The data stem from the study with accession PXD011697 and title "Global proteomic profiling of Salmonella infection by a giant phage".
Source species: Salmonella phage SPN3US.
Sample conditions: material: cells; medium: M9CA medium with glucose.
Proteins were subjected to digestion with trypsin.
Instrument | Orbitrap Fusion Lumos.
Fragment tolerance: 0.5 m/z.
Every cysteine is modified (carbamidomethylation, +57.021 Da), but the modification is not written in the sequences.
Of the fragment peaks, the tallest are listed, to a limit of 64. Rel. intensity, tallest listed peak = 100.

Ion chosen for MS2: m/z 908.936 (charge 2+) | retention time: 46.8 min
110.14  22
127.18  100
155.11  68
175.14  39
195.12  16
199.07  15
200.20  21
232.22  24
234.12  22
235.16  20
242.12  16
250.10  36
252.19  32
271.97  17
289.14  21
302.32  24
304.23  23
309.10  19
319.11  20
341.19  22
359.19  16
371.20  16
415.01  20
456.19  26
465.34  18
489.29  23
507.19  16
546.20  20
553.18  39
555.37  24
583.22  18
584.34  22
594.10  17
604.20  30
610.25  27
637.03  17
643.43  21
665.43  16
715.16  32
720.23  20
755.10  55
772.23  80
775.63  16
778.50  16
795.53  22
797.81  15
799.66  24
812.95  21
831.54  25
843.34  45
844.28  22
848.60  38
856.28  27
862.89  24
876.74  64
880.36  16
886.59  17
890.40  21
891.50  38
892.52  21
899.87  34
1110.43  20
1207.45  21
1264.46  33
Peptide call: no reliable match
Measured neutral mass: 1815.857 Da